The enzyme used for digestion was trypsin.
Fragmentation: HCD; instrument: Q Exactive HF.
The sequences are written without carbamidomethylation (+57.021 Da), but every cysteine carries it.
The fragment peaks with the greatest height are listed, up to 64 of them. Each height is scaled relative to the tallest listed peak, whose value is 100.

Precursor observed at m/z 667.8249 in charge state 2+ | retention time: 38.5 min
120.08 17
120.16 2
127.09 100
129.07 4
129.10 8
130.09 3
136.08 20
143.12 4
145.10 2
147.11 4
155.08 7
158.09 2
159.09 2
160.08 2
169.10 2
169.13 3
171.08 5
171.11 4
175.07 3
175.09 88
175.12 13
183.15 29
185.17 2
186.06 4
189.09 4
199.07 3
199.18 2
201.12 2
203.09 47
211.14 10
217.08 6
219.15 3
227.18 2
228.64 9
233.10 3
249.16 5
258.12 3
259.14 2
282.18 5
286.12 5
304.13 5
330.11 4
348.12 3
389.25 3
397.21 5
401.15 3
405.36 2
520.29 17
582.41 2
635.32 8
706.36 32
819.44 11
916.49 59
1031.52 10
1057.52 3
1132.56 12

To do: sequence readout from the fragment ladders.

With a charge of 2+, the precursor at m/z 667.8249 amounts to 1333.635 Da as a neutral molecule.

From the C-terminus, the y series, with water plus one proton (19.018) as its origin:
y1 175.12: +156.10 = R
y3 389.25: +214.13 = a gap consistent with L/I + T
y4 520.29: +131.04 = M
y5 635.32: +115.03 = D
y6 706.36: +71.04 = A
y7 819.44: +113.08 = L/I
y8 916.49: +97.05 = P
y9 1031.52: +115.03 = D
y10 1132.56: +101.04 = T
Last y ion to MH+: 202.08 = a gap consistent with A + M, or T + T

b ions: N-terminus first, starting mass one proton (1.007):
b2 203.09: +202.08 = a gap consistent with A + M, or T + T
b3 304.13: +101.04 = T

These singly charged ions give only part of the sequence: <gap 202.08>TDPLADM<gap 214.13>R. I and L are not distinguished.

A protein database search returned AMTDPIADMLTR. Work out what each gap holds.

AM accounts for the 202.08 gap (calc. 202.078).
LT accounts for the 214.13 gap (calc. 214.132).
Total: 1333.637 Da calculated, 1333.635 Da from the precursor.

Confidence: high
Fragment ions:
175.09,a2
916.49,y8
203.09,b2
706.36,y6
183.15,int(PI-CO)
520.29,y4
175.12,y1
1132.56,y10
819.44,y7
1031.52,y9
211.14,int(PI)
635.32,y5
217.08,int(TD)
397.21,int(DPIA)
304.13,b3
286.12,b3-H2O
282.18,int(PIA)
330.11,int(MTD-H2O)
189.09,int(TD-CO)
348.12,int(MTD)
199.07,int(TD-H2O)
233.10,int(MT)
401.15,b4-H2O
389.25,y3
158.09,y1-NH3
259.14,y2-NH3